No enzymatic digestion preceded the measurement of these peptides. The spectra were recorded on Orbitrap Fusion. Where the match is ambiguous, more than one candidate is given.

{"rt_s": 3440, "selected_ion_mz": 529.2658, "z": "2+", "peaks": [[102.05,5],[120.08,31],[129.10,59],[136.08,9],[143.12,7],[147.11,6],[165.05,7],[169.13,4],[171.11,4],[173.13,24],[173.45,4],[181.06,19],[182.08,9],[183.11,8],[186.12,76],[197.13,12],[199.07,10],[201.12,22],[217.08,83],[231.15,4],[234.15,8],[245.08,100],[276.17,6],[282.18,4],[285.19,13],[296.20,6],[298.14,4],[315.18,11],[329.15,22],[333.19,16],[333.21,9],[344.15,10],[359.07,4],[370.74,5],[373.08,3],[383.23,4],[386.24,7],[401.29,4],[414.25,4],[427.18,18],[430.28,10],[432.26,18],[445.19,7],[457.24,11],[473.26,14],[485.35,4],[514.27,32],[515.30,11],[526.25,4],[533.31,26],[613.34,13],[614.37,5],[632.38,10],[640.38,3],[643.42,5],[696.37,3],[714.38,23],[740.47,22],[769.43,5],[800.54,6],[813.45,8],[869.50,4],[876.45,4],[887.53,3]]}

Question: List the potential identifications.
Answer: DEVTVGKFY
ID confidence: very strong, 99%

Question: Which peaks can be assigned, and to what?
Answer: Imm-E = 102.05, Imm-F = 120.08, Imm-Y = 136.08, VT-CO internal = 173.13, y_1 = 182.08, VT-H2O internal = 183.11, GK internal = 186.12, VT internal = 201.12, a_2 = 217.08, b_2 = 245.08, KF internal = 276.17, VGK internal = 285.19, y_2 = 329.15, GKF internal = 333.19, b_3 = 344.15, TVGK internal = 386.24, b_4-H2O = 427.18, VGKF internal = 432.26, b_4 = 445.19, y_3 = 457.24, y_4 = 514.27, b_5-H2O = 526.25, y_5 = 613.34, y_6-H2O = 696.37, y_6 = 714.38, y_7 = 813.45, b_8 = 876.45